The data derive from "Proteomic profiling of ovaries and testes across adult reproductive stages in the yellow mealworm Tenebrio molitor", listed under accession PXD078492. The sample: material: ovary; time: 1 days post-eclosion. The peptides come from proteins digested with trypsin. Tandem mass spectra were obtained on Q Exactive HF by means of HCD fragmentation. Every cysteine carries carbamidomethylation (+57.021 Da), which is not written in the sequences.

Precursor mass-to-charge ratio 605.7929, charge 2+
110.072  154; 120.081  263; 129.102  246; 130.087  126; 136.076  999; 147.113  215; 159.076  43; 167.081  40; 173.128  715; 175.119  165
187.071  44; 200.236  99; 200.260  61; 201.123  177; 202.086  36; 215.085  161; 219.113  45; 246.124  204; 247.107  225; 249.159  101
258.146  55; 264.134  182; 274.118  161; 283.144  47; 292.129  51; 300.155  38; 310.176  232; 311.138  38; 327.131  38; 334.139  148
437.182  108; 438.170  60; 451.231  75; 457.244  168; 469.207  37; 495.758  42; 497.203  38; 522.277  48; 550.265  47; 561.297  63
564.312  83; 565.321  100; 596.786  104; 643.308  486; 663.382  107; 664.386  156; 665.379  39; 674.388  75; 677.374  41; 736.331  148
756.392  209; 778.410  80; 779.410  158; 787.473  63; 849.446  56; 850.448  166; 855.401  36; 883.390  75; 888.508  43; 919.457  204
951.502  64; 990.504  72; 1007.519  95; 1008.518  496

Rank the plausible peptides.
QYYIGEFYK
Confidence: 0.99

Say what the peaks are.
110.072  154 [?]; 120.081  263 [Imm-F]; 129.102  246 [y(1)-H2O]; 130.087  126 [y(1)-NH3]; 136.076  999 [Imm-Y]; 147.113  215 [y(1)]; 159.076  43 [int GE-CO]; 167.081  40 [?]; 173.128  715 [?]; 175.119  165 [?]
187.071  44 [int GE]; 200.236  99 [?]; 200.260  61 [?]; 201.123  177 [?]; 202.086  36 [?]; 215.085  161 [?]; 219.113  45 [?]; 246.124  204 [?]; 247.107  225 [?]; 249.159  101 [?]
258.146  55 [?]; 264.134  182 [a(2)]; 274.118  161 [b(2)-H2O]; 283.144  47 [int FY-CO]; 292.129  51 [b(2)]; 300.155  38 [int IGE]; 310.176  232 [y(2)]; 311.138  38 [int FY]; 327.131  38 [?]; 334.139  148 [int GEF]
437.182  108 [b(3)-H2O]; 438.170  60 [b(3)-NH3]; 451.231  75 [y(7)-H2O^2+]; 457.244  168 [y(3)]; 469.207  37 [?]; 495.758  42 [?]; 497.203  38 [int GEFY]; 522.277  48 [?]; 550.265  47 [b(4)-H2O]; 561.297  63 [?]
564.312  83 [?]; 565.321  100 [?]; 596.786  104 [precursor-H2O^2+]; 643.308  486 [y(5)]; 663.382  107 [?]; 664.386  156 [?]; 665.379  39 [?]; 674.388  75 [?]; 677.374  41 [?]; 736.331  148 [b(6)-H2O]
756.392  209 [y(6)]; 778.410  80 [?]; 779.410  158 [?]; 787.473  63 [?]; 849.446  56 [?]; 850.448  166 [?]; 855.401  36 [?]; 883.390  75 [b(7)-H2O]; 888.508  43 [?]; 919.457  204 [y(7)]
951.502  64 [?]; 990.504  72 [?]; 1007.519  95 [?]; 1008.518  496 [?]

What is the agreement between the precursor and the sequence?
The mass error is +0.5 ppm, as the calculated m/z is 605.7926.

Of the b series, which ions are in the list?
b2.

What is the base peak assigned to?
What appears at m/z 136.076 is Imm-Y, namely the immonium ion of tyrosine.

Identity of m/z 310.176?
The peak at m/z 310.176 is assigned to y(2), which represents the last 2 residues (YK), charge 1+.